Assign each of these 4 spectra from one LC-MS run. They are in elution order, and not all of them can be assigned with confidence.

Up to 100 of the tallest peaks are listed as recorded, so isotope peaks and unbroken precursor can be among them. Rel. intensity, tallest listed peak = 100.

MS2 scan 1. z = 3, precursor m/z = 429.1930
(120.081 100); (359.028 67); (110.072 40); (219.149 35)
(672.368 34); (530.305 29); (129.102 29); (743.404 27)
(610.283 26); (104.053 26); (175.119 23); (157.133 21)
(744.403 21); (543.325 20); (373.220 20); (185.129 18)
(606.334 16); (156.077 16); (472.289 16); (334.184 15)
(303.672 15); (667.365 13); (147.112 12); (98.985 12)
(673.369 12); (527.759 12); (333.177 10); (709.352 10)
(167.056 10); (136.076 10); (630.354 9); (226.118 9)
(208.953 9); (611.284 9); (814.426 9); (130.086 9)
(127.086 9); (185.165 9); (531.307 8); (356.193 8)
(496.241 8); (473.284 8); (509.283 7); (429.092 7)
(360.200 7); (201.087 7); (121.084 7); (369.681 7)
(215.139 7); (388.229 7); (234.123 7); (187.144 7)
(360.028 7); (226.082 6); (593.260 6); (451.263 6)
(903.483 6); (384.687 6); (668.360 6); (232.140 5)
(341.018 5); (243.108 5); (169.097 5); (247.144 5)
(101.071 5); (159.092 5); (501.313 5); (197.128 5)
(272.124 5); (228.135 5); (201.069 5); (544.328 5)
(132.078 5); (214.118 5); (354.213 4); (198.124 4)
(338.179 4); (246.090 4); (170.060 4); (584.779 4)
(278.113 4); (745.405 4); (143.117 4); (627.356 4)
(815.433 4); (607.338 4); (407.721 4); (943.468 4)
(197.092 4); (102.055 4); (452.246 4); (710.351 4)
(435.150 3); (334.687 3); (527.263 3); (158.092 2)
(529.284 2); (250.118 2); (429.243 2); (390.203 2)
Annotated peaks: 101.071 immonium Q, 104.053 immonium M, 110.072 immonium H, 120.081 immonium F, 121.084 immonium F+i, 156.077 y1, 246.090 b2, 303.672 y5^2, 354.213 int(PQK), 435.150 int(FGDD), 451.263 int(PPQK), 509.283 y4, 606.334 y5, 607.338 y5+i
Rank 1: MNFGDDPPQKH (confidence 0.30)

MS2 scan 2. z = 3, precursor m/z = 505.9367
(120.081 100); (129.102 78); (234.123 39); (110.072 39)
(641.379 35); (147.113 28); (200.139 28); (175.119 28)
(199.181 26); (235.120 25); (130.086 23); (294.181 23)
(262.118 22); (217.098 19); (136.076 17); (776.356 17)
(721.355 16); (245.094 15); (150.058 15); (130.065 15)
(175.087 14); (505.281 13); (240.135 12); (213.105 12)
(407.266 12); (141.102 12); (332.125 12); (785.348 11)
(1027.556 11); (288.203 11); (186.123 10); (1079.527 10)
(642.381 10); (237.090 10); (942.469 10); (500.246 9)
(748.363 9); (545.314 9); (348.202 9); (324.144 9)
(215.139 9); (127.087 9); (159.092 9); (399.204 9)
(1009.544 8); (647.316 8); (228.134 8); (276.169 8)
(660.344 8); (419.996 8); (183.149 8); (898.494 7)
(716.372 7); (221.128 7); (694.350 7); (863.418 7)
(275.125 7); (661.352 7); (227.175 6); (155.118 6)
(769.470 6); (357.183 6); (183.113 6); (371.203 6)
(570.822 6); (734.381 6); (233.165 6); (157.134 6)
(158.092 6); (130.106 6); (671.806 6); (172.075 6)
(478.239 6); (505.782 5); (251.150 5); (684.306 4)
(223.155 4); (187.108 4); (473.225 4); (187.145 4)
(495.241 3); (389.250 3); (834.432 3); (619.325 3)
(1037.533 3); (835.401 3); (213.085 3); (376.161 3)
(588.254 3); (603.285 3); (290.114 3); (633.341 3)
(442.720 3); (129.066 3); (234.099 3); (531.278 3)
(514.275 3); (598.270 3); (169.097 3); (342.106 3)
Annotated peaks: none made
Rank 1: no confident match

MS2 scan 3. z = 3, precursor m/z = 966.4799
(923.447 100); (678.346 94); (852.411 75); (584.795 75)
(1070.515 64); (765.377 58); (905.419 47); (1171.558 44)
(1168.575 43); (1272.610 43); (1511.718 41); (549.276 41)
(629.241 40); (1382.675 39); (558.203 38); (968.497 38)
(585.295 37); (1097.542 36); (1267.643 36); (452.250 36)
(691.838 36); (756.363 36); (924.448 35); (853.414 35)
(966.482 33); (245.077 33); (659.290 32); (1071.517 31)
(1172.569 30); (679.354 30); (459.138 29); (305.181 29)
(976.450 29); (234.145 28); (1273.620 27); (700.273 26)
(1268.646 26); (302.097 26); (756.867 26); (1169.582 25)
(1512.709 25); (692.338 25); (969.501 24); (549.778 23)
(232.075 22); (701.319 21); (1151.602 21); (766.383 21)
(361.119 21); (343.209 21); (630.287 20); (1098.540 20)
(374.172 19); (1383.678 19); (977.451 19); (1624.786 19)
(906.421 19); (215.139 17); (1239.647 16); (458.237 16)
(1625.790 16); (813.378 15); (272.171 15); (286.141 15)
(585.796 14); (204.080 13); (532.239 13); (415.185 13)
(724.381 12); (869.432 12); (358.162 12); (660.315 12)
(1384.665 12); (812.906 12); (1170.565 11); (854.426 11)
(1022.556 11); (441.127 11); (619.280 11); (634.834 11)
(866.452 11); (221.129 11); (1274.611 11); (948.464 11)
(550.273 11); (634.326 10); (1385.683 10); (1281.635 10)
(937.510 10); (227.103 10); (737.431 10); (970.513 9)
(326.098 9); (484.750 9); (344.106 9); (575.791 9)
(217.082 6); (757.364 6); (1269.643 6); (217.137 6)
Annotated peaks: none made
Rank 1: unidentified

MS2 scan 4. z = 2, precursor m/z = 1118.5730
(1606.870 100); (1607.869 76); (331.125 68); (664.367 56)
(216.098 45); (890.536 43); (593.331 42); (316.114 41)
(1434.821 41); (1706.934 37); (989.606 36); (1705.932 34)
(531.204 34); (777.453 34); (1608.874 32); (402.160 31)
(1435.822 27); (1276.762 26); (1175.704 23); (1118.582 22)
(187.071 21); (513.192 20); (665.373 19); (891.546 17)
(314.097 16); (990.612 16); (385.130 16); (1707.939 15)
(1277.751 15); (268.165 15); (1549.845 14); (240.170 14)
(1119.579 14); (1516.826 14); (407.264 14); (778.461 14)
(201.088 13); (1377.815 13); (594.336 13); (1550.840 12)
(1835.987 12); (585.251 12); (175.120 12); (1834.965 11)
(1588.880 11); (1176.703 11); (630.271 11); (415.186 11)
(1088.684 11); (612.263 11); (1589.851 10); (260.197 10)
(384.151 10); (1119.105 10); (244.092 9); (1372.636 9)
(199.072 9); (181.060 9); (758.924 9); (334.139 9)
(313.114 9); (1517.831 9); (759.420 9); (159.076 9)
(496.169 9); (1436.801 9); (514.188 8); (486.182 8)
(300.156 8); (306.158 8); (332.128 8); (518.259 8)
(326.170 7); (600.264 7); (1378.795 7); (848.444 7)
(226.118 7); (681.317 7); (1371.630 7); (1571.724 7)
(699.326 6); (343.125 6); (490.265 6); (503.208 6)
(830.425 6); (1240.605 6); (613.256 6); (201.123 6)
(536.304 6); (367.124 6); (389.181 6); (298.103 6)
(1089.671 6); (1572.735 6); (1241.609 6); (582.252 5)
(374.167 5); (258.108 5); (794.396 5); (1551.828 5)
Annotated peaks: none made
Rank 1: no peptide assigned

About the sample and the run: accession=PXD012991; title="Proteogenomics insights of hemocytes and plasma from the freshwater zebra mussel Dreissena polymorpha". Sample from Dreissena polymorpha. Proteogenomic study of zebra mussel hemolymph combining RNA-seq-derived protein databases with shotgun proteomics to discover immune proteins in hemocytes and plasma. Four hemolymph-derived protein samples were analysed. Proteins run briefly into SDS-PAGE, excised as a single band, trypsin digested; peptides analysed by LC-MS/MS on a Q Exactive HF. Digestion of the proteins employed trypsin.